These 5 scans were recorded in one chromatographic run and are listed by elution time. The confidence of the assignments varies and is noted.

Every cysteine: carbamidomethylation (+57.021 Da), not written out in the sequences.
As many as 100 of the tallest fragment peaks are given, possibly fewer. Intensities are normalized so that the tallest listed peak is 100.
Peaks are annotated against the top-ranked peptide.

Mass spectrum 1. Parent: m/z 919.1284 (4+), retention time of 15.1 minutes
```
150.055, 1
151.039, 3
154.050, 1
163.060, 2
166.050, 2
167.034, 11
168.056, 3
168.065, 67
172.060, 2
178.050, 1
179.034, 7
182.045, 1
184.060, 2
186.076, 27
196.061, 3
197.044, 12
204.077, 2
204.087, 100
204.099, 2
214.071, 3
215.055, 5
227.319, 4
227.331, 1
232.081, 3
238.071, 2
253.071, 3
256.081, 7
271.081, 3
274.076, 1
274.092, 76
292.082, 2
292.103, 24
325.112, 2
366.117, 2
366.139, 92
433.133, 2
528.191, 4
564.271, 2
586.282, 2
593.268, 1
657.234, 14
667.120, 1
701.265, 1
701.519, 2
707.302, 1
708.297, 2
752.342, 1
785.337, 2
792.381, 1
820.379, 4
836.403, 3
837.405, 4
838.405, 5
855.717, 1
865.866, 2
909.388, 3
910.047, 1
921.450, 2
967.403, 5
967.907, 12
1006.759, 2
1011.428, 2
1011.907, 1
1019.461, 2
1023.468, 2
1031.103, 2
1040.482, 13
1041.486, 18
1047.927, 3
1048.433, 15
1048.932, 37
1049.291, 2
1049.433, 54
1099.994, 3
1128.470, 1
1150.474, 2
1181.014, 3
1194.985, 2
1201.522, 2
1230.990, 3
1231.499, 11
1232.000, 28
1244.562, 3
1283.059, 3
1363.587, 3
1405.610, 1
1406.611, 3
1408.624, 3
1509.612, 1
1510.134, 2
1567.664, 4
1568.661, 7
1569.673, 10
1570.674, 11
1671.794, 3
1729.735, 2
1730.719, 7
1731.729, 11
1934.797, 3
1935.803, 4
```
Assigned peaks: y13 1406.611, b6 707.302, b7 +L 820.379, b9 +DN 1049.433, b10 +T 1150.474, oxonium HexNAc-2H2O 168.065, oxonium HexNAc-H2O 186.076, oxonium HexNAc 204.087, oxonium HexHexNAc 366.139, oxonium Hex2HexNAc 528.191, Y5^2 1231.499, Y0 1569.673, Y5^2 13C 1232.000, Y0 13C 1570.674
Potential peptides: {"YEDAEVLDNTSTGR plus an N-glycan near 2102 Da; its composition is open, taking the precursor as the M+2 isotope peak": "90%"}

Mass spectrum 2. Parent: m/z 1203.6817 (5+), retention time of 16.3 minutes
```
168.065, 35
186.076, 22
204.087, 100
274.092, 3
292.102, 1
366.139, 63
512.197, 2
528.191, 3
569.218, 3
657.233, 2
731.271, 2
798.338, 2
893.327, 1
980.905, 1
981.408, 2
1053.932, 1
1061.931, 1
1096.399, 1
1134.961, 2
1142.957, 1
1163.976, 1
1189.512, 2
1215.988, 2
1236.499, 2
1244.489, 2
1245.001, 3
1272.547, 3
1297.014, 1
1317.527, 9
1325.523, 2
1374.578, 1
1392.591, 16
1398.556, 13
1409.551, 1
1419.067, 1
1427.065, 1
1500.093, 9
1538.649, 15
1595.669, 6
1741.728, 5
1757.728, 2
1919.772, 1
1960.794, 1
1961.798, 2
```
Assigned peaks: none made
Potential peptides: no peptide assigned

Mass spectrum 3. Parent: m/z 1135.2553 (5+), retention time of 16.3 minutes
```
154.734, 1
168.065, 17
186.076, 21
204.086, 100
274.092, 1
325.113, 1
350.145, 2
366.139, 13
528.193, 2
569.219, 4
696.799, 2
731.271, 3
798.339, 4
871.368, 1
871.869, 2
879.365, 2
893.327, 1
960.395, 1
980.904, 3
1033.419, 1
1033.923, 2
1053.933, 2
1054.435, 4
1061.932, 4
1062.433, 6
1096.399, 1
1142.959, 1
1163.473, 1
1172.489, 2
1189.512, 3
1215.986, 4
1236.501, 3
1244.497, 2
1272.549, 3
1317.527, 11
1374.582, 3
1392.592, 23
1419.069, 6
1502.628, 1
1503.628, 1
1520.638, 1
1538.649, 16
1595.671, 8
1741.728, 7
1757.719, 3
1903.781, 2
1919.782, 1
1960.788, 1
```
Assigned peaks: none made
Potential peptides: no reliable match

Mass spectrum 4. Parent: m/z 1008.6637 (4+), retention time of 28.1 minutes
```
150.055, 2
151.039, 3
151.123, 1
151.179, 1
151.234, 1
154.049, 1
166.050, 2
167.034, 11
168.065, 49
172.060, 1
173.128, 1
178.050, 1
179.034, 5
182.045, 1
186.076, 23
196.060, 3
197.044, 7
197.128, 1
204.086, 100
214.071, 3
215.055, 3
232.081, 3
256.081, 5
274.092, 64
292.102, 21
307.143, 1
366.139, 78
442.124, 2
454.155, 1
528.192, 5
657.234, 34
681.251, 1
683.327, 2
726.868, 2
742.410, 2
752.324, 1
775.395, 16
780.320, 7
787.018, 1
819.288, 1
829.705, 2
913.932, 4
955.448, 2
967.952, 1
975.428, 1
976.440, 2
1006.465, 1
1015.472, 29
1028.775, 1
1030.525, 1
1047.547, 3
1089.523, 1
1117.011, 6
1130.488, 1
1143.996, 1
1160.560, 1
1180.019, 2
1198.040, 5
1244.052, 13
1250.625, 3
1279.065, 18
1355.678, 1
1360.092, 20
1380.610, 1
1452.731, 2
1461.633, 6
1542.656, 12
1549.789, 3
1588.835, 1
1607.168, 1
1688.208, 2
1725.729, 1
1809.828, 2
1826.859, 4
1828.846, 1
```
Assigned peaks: none made
Potential peptides: not identified

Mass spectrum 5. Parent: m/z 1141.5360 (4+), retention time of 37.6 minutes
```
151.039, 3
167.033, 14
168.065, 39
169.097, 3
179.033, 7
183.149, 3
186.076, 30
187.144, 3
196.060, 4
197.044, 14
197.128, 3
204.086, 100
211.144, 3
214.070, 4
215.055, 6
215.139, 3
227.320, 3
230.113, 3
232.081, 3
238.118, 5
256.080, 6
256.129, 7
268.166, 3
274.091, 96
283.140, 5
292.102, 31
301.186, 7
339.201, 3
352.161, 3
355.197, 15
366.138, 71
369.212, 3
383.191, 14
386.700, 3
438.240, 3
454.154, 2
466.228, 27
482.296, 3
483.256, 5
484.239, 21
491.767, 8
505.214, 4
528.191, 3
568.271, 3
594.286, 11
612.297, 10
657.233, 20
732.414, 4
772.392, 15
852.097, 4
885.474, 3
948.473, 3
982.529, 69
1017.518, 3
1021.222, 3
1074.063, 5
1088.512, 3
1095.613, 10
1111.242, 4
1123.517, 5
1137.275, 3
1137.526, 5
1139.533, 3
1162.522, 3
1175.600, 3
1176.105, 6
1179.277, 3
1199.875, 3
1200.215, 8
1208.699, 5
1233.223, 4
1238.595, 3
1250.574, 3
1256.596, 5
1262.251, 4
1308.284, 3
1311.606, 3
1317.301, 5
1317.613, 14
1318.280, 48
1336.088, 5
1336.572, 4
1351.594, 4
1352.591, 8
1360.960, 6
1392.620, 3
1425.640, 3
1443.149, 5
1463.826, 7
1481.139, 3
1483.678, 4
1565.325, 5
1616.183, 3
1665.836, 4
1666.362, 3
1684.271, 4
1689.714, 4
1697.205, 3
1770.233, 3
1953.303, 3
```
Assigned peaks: none made
Potential peptides: unknown

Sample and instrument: The digest was prepared with trypsin. Fragment ions were generated by HCD.